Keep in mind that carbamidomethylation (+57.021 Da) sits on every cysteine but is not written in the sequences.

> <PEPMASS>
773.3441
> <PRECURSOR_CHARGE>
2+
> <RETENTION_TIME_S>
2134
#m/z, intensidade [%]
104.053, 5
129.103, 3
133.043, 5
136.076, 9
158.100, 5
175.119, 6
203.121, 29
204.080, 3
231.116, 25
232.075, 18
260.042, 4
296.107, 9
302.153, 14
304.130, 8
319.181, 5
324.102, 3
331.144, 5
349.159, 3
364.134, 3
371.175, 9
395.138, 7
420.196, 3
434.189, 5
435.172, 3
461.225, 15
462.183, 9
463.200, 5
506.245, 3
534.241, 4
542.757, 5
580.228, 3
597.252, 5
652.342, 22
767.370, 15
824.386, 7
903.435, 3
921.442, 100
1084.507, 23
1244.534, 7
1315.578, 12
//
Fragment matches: 921.442 is y9, 203.121 is a2, 231.116 is b2, 1084.507 is y10, 652.342 is y6, 232.075 is internal AC, 767.370 is y7, 461.225 is y9^2+, 302.153 is b3, 1315.578 is y12, 296.107 is internal CY-28, 136.076 is immonium Y, 462.183 is b4, 1244.534 is y11, 824.386 is y8, 395.138 is internal ACY, 175.119 is y1, 542.757 is y10^2+, 133.043 is immonium C(cam), 434.189 is a4, 104.053 is immonium M, 331.144 is internal VAC, 534.241 is y10-17^2+, 324.102 is internal CY, 903.435 is y9-18, 204.080 is internal AC-28
Sequence: MVACYPGN(deam)GTGYVR
Chance of being right: 99%
Mods: deamidation on N8
Precursor error: -1.0 ppm
Neutral mass: 1544.674 Da
Residues the ladder does not order: M1-V2, G9-V13

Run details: Sampled organism(s): Homo sapiens. Sample conditions: strain: HEK293T; medium: DMEM with 10% fetal calf serum and 2 mM glutamine; method: Q Exactive, HCD, label-free. Ions fragmented via HCD.